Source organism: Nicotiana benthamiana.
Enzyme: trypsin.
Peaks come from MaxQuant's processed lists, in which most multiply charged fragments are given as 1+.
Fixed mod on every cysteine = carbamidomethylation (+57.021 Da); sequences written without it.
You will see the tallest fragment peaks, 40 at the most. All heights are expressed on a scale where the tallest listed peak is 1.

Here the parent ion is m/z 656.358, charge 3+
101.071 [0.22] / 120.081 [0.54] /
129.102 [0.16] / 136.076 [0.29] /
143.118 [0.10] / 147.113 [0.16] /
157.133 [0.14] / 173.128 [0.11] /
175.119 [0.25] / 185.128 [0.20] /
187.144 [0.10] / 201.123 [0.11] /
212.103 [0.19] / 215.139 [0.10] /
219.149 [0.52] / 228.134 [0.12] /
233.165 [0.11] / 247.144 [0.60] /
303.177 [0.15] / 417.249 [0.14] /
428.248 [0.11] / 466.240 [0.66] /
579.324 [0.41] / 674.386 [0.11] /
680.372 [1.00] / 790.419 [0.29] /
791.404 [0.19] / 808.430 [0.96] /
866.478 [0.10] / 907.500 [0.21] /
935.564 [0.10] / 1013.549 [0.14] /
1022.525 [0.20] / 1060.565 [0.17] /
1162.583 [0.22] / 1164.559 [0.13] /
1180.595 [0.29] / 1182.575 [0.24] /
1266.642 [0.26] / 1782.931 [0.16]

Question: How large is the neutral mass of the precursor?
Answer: By the relation M = (m/z − 1.00728) × 3, M is 1966.052 Da.

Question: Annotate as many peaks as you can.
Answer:
ion	m/z
y1+ +R	175.119
y2+ +Q	303.177
y3+ +Y	466.240
y4+ +L	579.324
y5+ +T	680.372
y6+ +Q	808.430
y7+ +V	907.500
y8+ +D	1022.525
y10+ +GT	1180.595
b2+ +VF	247.144
b4+ +IG	417.249
b7+ +LSG	674.386
b11+	1060.565
y6-H2O+	790.419
y6-NH3+	791.404
y10-H2O+	1162.583
a2+	219.149
int. LS-CO	173.128
int. TL-CO	187.144
int. LS	201.123
int. TL	215.139
int. VQ	228.134
imm. Q	101.071
imm. F	120.081
imm. Y	136.076

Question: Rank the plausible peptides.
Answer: VFIGLSGLGTDVQTLYQR [firm]

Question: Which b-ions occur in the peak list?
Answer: b2, b4, b7 and b11.

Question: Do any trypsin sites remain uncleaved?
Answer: The peptide contains none.

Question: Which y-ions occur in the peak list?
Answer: y1, y2, y3, y4, y5, y6, y7, y8 and y10.

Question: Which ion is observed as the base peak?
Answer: The peak at m/z 680.372 is the ion y5+, which here means the last 5 residues (TLYQR), charge 1+.